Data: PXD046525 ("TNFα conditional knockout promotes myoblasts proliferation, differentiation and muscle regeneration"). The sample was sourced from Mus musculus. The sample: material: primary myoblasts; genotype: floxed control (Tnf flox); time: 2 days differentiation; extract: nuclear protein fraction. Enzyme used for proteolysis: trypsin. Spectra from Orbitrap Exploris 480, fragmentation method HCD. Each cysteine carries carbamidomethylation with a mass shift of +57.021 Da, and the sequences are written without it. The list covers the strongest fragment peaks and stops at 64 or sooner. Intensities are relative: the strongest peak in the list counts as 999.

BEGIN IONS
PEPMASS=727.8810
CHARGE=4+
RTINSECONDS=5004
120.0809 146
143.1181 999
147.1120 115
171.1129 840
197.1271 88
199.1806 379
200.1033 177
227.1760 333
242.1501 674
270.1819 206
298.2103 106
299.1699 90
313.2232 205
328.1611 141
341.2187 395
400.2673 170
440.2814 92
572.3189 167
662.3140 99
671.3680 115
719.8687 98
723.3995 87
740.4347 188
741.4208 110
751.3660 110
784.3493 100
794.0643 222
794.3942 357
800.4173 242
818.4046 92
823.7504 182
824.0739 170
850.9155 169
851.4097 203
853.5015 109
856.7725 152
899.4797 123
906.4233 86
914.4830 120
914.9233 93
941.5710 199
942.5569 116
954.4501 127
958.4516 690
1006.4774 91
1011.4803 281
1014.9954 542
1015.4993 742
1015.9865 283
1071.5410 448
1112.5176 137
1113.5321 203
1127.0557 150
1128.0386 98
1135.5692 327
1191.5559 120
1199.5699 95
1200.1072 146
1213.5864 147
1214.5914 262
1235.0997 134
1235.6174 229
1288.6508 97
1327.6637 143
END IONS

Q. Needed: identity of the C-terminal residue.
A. Arginine, written R.

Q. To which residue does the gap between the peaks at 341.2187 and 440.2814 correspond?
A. Gap: 99.0627 | Match: valine (V) | Residue mass: 99.0684

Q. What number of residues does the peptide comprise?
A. 26 residues in total.

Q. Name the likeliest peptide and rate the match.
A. AVAVVAQQLLSQGEHYWEVEVGDKPR, very high

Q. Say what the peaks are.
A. 143.1181 = a2 | 171.1129 = b2 | 1015.4993 = y17²⁺+i | 958.4516 = y16²⁺ | 242.1501 = b3 | 1014.9954 = y17²⁺ | 1071.5410 = y18²⁺ | 341.2187 = b4 | 199.1806 = int LL-CO | 227.1760 = int LL | 1135.5692 = y19²⁺ | 800.4173 = y7 | 270.1819 = int VAV | 313.2232 = a4 | 851.4097 = y14²⁺+i | 823.7504 = y21³⁺ | 200.1033 = int AQ | 400.2673 = y3 | 850.9155 = y14²⁺ | 572.3189 = y5 | 856.7725 = y22³⁺ | 1127.0557 = y19-NH3²⁺ | 328.1611 = int AQQ | 1235.0997 = y21²⁺ | 899.4797 = y8 | 1199.5699 = y20²⁺ | 914.9233 = y15²⁺ | 440.2814 = b5 | 1006.4774 = y17-NH3²⁺ | 299.1699 = int VAQ | 906.4233 = y15-NH3²⁺

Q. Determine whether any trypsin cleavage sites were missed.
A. None were missed.

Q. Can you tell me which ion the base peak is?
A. mz=143.1181; ion=a2; description=the first 2 residues (AV), charge 1+, minus CO

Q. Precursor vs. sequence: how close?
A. Compared with the calculated m/z (727.8793), the error amounts to +2.4 ppm.